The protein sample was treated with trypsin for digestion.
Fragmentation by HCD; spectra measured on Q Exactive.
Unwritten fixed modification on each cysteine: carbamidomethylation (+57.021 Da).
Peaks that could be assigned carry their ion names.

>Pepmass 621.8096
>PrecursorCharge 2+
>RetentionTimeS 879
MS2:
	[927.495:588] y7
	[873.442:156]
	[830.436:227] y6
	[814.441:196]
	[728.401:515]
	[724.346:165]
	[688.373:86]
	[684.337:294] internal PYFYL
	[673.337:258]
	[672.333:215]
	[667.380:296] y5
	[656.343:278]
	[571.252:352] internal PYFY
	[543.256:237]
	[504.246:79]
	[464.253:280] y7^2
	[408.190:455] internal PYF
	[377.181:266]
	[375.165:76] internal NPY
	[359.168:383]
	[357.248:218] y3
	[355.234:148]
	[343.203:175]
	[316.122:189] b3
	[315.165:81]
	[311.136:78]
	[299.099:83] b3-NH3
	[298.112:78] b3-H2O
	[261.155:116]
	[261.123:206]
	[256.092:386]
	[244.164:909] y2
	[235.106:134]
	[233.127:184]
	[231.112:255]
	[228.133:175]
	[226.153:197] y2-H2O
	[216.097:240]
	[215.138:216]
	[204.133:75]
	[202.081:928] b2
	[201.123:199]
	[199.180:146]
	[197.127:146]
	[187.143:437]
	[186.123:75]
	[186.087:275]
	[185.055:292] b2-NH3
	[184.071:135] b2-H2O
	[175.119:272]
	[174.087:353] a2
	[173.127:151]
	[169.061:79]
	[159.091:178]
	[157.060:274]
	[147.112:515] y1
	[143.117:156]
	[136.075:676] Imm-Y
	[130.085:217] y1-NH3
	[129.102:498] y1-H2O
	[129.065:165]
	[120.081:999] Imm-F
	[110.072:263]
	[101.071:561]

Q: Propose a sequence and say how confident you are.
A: NSNPYFYLPK (99%)